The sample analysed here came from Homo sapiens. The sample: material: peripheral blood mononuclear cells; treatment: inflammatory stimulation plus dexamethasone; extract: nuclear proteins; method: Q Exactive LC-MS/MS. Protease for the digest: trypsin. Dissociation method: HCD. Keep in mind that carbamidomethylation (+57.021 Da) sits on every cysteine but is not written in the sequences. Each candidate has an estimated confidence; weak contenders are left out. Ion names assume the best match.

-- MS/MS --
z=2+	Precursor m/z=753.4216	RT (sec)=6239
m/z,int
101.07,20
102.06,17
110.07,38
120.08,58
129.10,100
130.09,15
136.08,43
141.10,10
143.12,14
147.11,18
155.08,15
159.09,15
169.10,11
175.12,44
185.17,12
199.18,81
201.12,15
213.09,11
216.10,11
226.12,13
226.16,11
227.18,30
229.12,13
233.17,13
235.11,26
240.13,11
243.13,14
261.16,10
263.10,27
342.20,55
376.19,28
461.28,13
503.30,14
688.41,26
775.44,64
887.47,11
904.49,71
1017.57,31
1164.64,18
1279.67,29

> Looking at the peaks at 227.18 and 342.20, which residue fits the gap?
A gap of 115.02 fits aspartate (D), residue mass 115.03.

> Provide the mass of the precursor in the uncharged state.
Applying (m/z − 1.00728) × 2 yields 1504.829 Da.

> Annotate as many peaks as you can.
175.12: y1, 503.30: y4, 688.41: y6, 775.44: y7, 904.49: y8, 1017.57: y9, 1164.64: y10, 1279.67: y11, 227.18: b2, 342.20: b3, 887.47: y8-NH3, 199.18: a2, 201.12: int(ID-CO), 216.10: int(TN), 229.12: int(ID), 233.17: int(FL-CO), 235.11: int(DF-CO), 243.13: int(LE), 261.16: int(FL), 263.10: int(DF), 376.19: int(IDF), 102.06: imm. E, 120.08: imm. F

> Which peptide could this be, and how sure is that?
LIDFLESGKTNLR - confident, 99%

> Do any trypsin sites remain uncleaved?
1 (after K9).

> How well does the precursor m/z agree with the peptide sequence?
The computed m/z is 753.4197; the error is therefore +2.5 ppm.